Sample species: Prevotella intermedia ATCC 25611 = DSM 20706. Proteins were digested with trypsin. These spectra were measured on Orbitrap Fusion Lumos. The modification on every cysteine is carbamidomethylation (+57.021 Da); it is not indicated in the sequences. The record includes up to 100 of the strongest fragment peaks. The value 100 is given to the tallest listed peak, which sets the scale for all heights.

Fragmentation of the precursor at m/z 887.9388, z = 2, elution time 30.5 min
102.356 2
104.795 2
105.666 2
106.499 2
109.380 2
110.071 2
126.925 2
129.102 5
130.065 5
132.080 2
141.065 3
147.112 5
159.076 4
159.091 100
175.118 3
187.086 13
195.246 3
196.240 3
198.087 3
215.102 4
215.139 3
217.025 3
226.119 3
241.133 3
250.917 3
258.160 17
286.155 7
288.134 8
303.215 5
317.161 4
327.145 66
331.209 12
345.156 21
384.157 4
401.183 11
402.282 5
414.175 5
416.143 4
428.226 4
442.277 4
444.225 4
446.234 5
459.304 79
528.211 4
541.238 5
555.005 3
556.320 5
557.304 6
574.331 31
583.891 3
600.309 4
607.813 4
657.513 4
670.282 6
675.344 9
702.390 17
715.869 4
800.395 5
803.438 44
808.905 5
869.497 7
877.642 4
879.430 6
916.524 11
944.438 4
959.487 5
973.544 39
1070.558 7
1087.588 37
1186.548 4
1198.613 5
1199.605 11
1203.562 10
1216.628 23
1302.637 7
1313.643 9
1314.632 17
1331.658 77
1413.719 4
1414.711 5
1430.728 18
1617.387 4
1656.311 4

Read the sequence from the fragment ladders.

The precursor has m/z 887.9388 and charge 2+, which gives a neutral mass of 1773.863 Da.

Beginning at water plus a proton (19.018), read the y ions from the C-terminus:
y1 147.112: +128.094 = K
y2 303.215: +156.103 = R
y3 402.282: +99.067 = V
y4 459.304: +57.022 = G
y5 574.331: +115.027 = possibly D
y6 702.390: +128.059 = Q
y7 803.438: +101.048 = T
y8 916.524: +113.086 = L/I
y9 973.544: +57.020 = G
y10 1087.588: +114.044 = N
y11 1216.628: +129.040 = E
y12 1331.658: +115.030 = D
y13 1430.728: +99.070 = V
Between the last y ion and the whole peptide (MH+): 344.14 = a gap of unknown composition

b ions, from the N-terminus, starting at a proton (1.007):
b2 159.076: +158.069 = a gap, perhaps A + S, or G + T
b3 345.156: +186.080 = W
b4 444.225: +99.069 = V

That gives [gap 158.069]WVDENGLTQ[gap 115.027]GVRK; these steps do not settle the rest. Read L as L or I.

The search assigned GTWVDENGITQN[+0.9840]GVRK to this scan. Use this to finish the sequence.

158.069 = GT (calculated 158.069)
115.027 = N[+0.9840] (calculated 115.027)
Total: 1773.865 Da calculated, 1773.863 Da from the precursor.

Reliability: 0.99
Labelled peaks:
m/z 129.102: y1-H2O
m/z 141.065: b2-H2O
m/z 147.112: y1
m/z 159.076: b2
m/z 159.091: W immonium
m/z 215.102: int. VD
m/z 215.139: int. IT
m/z 258.160: int. WV-CO
m/z 286.155: int. WV
m/z 288.134: int. TW
m/z 303.215: y2
m/z 317.161: a3
m/z 327.145: b3-H2O
m/z 345.156: b3
m/z 401.183: int. WVD
m/z 402.282: y3
m/z 416.143: int. DENG
m/z 428.226: int. N[+0.9840]GVR
m/z 442.277: y4-NH3
m/z 444.225: b4
m/z 459.304: y4
m/z 541.238: b5-H2O
m/z 557.304: y5-NH3
m/z 574.331: y5
m/z 600.309: y11-NH3²⁺
m/z 670.282: b6-H2O
m/z 702.390: y6
m/z 715.869: y13²⁺
m/z 800.395: y14-NH3²⁺
m/z 803.438: y7
m/z 808.905: y14²⁺
m/z 879.430: p-NH3²⁺
m/z 916.524: y8
m/z 973.544: y9
m/z 1070.558: y10-NH3
m/z 1087.588: y10
m/z 1198.613: y11-H2O
m/z 1199.605: y11-NH3
m/z 1216.628: y11
m/z 1313.643: y12-H2O
m/z 1314.632: y12-NH3
m/z 1331.658: y12
m/z 1430.728: y13